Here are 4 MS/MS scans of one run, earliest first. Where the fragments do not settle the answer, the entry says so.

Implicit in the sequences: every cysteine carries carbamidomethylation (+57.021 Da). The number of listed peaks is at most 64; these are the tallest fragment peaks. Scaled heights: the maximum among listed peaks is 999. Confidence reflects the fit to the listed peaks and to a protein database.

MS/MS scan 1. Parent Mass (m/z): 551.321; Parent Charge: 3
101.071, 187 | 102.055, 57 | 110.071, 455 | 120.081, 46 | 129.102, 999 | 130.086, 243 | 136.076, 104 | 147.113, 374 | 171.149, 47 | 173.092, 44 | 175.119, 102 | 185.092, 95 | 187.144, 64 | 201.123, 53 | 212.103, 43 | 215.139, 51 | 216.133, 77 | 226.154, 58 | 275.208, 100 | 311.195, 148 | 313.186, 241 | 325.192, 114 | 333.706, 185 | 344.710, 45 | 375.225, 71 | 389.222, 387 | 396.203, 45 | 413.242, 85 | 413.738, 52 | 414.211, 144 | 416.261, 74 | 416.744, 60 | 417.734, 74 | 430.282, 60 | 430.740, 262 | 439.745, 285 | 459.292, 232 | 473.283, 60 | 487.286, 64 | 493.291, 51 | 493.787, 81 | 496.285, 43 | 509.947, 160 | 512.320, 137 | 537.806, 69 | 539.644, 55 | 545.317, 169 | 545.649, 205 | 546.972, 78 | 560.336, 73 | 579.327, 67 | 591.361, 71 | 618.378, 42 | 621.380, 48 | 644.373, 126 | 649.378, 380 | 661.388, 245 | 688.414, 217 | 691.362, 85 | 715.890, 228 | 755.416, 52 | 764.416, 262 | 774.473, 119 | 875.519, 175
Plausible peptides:
- LRIEHQTITTPSKK (0.99)
Formula: C72H126N22O22
From protein: Replication factor C subunit 3 (RFC3, P40938)
Protein's organism: Homo sapiens
Peak identities: immonium Q 101.071, immonium E 102.055, immonium H 110.071, y1-H2O+ 129.102, y1-NH3+ 130.086, y1+ 147.113, int(PS) 185.092, int(TI-CO) 187.144, int(TI) 215.139, int(SK) 216.133, y2+ 275.208, int(PSK) 313.186, b5++ 325.192, b6++ 389.222, int(ITTP) 413.242, b7-H2O++ 430.740, b7++ 439.745, y4+ 459.292, b8-H2O++ 487.286, y9-H2O++ 493.291, b8++ 496.285, b4+ 512.320, b9-H2O++ 537.806, precursor-H2O+++ 545.317, precursor-NH3+++ 545.649, y5+ 560.336, a5+ 621.380, b5+ 649.378, y6+ 661.388, y7+ 774.473, y8+ 875.519

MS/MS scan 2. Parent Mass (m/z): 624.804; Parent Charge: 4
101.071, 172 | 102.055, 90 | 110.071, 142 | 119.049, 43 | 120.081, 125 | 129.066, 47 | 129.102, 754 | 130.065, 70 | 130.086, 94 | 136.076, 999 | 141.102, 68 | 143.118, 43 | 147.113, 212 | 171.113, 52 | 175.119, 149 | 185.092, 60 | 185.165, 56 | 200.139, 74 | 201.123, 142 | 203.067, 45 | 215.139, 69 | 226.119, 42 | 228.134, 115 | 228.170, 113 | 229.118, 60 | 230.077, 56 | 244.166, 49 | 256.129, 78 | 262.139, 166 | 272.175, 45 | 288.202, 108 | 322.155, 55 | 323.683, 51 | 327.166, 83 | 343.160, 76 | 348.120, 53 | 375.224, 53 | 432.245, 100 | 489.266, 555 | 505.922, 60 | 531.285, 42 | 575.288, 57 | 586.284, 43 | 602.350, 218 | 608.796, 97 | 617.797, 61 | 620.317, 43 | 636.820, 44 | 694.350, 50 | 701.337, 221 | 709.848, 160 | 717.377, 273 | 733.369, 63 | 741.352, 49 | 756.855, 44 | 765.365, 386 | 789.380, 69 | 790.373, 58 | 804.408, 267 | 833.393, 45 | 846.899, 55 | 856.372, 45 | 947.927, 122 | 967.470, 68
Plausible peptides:
- VKAM[+15.9949]EVDERPTEQYSDIGGLDK (0.99)
Formula: C105H170N28O40S
From protein: 26S proteasome regulatory subunit 6A (PSMC3, P17980)
Protein's organism: Homo sapiens
Peak identities: immonium Q 101.071, immonium E 102.055, y1-H2O+ 129.102, y1-NH3+ 130.086, immonium Y 136.076, b3-H2O++ 141.102, int(IG-CO) 143.118, y1+ 147.113, int(IG) 171.113, int(KA) 200.139, int(EV-CO) 201.123, int(SD) 203.067, int(IGG) 228.134, b2+ 228.170, int(EV) 229.118, y2+ 262.139, int(DIGG) 343.160, int(AM[+15.9949]E) 348.120, y3+ 375.224, y4+ 432.245, y5+ 489.266, b5+ 575.288, y6+ 602.350, b11++ 636.820, b12++ 701.337, y7+ 717.377, b13-NH3++ 756.855, b13++ 765.365, b7+ 789.380, y8+ 804.408, b14++ 846.899, b16++ 947.927, y9+ 967.470

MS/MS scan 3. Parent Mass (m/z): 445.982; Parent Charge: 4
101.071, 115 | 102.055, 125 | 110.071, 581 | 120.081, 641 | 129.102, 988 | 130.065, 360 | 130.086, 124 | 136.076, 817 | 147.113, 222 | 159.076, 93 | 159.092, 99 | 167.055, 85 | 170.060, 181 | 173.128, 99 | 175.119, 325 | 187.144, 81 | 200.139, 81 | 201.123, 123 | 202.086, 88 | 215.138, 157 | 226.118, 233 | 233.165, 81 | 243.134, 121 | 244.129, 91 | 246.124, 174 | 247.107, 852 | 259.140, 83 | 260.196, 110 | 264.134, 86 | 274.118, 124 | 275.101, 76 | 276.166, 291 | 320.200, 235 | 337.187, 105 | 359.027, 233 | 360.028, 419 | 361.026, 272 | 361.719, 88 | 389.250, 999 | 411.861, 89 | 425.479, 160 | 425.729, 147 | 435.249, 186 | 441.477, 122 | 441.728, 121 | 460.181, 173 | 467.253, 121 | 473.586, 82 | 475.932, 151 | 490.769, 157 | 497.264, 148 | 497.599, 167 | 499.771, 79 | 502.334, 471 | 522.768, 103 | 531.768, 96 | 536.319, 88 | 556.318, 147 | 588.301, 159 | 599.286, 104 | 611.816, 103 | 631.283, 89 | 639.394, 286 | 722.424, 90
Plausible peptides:
- QYADKLEFM[+15.9949]HILTR (0.99)
Formula: C80H125N21O23S
From protein: Caspase-3 (CASP3, P42574)
Protein's organism: Homo sapiens
Peak identities: a1+ 101.071, immonium E 102.055, immonium H 110.071, immonium F 120.081, immonium Y 136.076, y1+ 175.119, int(LT-CO) 187.144, int(LT) 215.138, int(LE) 243.134, int(DK) 244.129, y2-NH3+ 259.140, a2+ 264.134, b2-H2O+ 274.118, b2-NH3+ 275.101, y2+ 276.166, y5++ 320.200, y3+ 389.250, y10+++ 435.249, precursor-H2O++++ 441.477, precursor-NH3++++ 441.728, b4-H2O+ 460.181, y7++ 467.253, y11+++ 473.586, y12+++ 497.264, y12+++ isotope 497.599, y8-CH4SO++ 499.771, y4+ 502.334, y8-H2O++ 522.768, y8++ 531.768, b10-H2O++ 631.283, y5+ 639.394

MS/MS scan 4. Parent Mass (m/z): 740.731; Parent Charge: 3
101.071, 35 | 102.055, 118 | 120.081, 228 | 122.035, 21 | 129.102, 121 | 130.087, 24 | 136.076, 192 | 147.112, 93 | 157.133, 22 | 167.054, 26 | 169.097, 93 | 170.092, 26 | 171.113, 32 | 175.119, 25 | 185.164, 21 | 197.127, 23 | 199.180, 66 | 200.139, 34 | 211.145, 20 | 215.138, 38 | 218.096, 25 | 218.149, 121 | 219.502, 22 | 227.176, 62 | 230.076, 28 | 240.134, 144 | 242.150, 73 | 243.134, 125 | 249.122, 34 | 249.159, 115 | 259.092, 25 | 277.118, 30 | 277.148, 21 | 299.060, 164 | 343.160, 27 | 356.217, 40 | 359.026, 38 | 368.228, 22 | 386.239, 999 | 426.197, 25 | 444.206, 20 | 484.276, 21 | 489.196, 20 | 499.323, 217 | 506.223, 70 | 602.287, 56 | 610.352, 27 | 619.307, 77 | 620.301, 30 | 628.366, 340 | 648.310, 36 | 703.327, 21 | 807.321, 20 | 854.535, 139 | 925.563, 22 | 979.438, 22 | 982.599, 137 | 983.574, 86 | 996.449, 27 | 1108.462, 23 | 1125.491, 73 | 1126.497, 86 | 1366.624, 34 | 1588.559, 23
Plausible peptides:
- LYN[+0.9840]NITFEELGALLEIPAAK (0.60)
- LYNN[+0.9840]ITFEELGALLEIPAAK (0.35)
From protein: COP9 signalosome complex subunit 4 (COPS4, Q9BT78)
Protein's organism: Homo sapiens
Peak identities, assuming the first: immonium E 102.055, immonium F 120.081, y1-H2O+ 129.102, y1-NH3+ 130.087, immonium Y 136.076, y1+ 147.112, int(PA) 169.097, int(LG) 171.113, int(IT-H2O) 197.127, int(LL-CO) 199.180, y2-H2O+ 200.139, int(IP) 211.145, int(IT) 215.138, y2+ 218.149, int(LL) 227.176, int(N[+0.9840]N) 230.076, int(PAA) 240.134, int(LGA) 242.150, int(EL) 243.134, int(TF) 249.122, a2+ 249.159, int(EE) 259.092, int(FE) 277.118, int(N[+0.9840]NI) 343.160, int(LLE) 356.217, y4-H2O+ 368.228, y4+ 386.239, int(N[+0.9840]NIT) 444.206, b4-NH3+ 489.196, y5+ 499.323, b4+ 506.223, b5-NH3+ 602.287, y6-H2O+ 610.352, b5+ 619.307, y6+ 628.366, b6-NH3+ 703.327, y8+ 854.535, y9+ 925.563, b8-NH3+ 979.438, y10+ 982.599, b8+ 996.449, b9+ 1125.491, b9+ isotope 1126.497

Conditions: The sample originates from Homo sapiens. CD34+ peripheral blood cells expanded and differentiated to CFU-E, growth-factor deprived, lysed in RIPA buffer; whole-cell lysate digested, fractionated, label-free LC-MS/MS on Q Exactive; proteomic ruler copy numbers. Proteins were cut into peptides with trypsin. Fragmentation method: HCD.